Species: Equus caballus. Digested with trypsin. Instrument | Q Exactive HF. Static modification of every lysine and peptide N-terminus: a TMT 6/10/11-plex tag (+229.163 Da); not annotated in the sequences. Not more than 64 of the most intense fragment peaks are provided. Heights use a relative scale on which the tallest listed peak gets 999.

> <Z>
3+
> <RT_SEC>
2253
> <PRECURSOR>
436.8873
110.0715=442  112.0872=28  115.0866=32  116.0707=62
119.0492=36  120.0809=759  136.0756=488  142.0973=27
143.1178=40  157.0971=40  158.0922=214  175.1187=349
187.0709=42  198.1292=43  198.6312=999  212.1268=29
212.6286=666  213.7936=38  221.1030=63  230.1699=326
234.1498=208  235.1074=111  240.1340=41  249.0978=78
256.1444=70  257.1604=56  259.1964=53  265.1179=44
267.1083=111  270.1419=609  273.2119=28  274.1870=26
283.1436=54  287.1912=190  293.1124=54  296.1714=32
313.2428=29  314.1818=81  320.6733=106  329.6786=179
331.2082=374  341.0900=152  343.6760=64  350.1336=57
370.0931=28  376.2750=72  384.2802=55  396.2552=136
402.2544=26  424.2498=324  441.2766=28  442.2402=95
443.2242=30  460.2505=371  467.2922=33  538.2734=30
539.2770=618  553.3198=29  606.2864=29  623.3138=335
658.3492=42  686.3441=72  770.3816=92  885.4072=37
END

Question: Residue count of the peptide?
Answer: 9 residues.

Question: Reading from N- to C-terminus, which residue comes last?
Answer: Arginine [R].

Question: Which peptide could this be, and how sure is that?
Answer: GHDFYEGVR (confidence 0.99)

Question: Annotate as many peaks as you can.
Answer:
110.0715: imm H
112.0872: imm R-NH3
120.0809: imm F
136.0756: imm Y
157.0971: GV internal
158.0922: y1-NH3
175.1187: y1
187.0709: EG internal
212.6286: b2++
230.1699: cleaved tag
257.1604: y2-NH3
259.1964: a1
265.1179: YE-CO internal
270.1419: b3++
274.1870: y2
287.1912: b1
293.1124: YE internal
314.1818: y3-NH3
331.2082: y3
343.6760: b4++
350.1336: YEG internal
396.2552: a2
424.2498: b2
442.2402: y4-H2O
443.2242: y4-NH3
460.2505: y4
539.2770: b3
606.2864: y5-NH3
623.3138: y5
658.3492: a4
686.3441: b4
770.3816: y6
885.4072: y7

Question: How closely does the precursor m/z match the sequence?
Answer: m/z calculated: 436.8893. Resulting error: -4.6 ppm.

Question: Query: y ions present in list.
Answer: y1, y2, y3, y4, y5, y6 and y7.

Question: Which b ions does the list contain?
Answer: b1, b2, b3 and b4.